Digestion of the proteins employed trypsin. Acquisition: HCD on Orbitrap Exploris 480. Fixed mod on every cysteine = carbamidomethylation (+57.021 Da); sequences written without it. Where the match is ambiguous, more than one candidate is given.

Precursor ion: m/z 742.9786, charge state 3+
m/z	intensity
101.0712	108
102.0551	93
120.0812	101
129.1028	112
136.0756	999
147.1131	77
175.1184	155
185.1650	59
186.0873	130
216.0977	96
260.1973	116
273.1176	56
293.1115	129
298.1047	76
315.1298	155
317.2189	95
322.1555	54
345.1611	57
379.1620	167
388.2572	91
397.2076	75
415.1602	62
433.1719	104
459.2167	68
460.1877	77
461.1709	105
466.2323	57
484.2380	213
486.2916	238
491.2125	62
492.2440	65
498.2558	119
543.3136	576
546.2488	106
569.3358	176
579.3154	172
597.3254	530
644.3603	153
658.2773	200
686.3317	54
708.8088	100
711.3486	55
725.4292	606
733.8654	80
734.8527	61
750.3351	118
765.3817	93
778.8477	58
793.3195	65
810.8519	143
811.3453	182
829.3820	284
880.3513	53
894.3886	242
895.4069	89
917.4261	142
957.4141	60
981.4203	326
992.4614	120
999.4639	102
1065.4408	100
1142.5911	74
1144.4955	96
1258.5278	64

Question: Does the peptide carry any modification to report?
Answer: Yes. What should be reported: oxidation on M19.

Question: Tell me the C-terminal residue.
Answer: R = arginine.

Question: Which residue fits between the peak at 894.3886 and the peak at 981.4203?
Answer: A gap of 87.0317 fits serine (S), residue mass 87.0320.

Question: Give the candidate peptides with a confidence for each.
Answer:
  QGEYEGFSANYSGSGFSHM[Oxidation]R (firm)

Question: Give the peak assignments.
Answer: a1 at 101.0712, imm(E) at 102.0551, imm(F) at 120.0812, imm(Y) at 136.0756, y1 at 175.1184, b2 at 186.0873, int(SAN) at 273.1176, b3-NH3 at 298.1047, b3 at 315.1298, y2 at 322.1555, int(SGFS) at 379.1620, y3 at 459.2167, b4-H2O at 460.1877, b4-NH3 at 461.1709, y9++ at 491.2125, y4 at 546.2488, y13++ at 708.8088, y6 at 750.3351, y15-CH4SO++ at 778.8477, b7-H2O at 793.3195, y15++ at 810.8519, b8-H2O at 880.3513, y8 at 894.3886, y9-CH4SO at 917.4261, y9 at 981.4203, b10-H2O at 1065.4408, y10 at 1144.4955, y11 at 1258.5278

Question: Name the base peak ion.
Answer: The ion at m/z 136.0756 is imm(Y), corresponding to the immonium ion of tyrosine.

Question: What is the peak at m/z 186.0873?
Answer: The peak at m/z 186.0873 is the ion b2, which here means the first 2 residues (QG), charge 1+.